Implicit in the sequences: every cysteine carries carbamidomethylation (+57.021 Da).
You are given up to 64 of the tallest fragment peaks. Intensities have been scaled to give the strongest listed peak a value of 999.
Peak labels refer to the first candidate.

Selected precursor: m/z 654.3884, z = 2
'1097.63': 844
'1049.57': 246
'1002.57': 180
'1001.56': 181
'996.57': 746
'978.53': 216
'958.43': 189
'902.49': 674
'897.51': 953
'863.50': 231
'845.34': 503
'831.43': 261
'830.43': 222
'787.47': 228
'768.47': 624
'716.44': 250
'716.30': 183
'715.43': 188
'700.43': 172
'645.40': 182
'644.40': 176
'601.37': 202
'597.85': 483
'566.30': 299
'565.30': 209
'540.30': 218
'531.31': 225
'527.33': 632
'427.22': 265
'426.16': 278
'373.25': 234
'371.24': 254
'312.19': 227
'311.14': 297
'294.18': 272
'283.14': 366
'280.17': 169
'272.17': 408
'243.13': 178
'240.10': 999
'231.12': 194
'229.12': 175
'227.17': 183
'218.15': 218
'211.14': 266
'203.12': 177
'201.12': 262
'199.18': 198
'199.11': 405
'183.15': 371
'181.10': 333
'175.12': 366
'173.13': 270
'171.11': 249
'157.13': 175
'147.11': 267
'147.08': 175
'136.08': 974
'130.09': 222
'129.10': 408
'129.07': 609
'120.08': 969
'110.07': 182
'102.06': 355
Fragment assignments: 897.51 -> y8; 1097.63 -> y10; 996.57 -> y9; 527.33 -> y5; 768.47 -> y7; 597.85 -> y11++; 272.17 -> y2; 183.15 -> a2; 175.12 -> y1; 102.06 -> Imm-E; 294.18 -> b3-H2O; 211.14 -> b2; 427.22 -> int PTVE; 371.24 -> y3; 312.19 -> b3; 540.30 -> b5
Putative peptide: LPTVELQGVVPR
How sure: high, 99%
Next best: none found
Modifications: none
Elemental formula: C59H102N16O17
Theoretical neutral mass: 1306.7609 Da
Error: +1.0 ppm
Intensity explained: 34%
Bonds covered: 9 of 11
From protein: Coagulation factor XIII A chain (F13A1, P00488)
Position in protein: 27-38
Species: Homo sapiens
Measured neutral mass: 1306.762 Da
Cleavage: one end was not made by the enzyme
Stretches of unproven order: L6-Q7, G8-V9

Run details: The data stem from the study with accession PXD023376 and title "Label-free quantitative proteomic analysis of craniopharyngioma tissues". The sample was sourced from Homo sapiens. Recorded for this sample: material: tumor tissue; clinical group: papillary craniopharyngioma. Digest: trypsin. Instrument: Q Exactive Plus (fragmentation by HCD).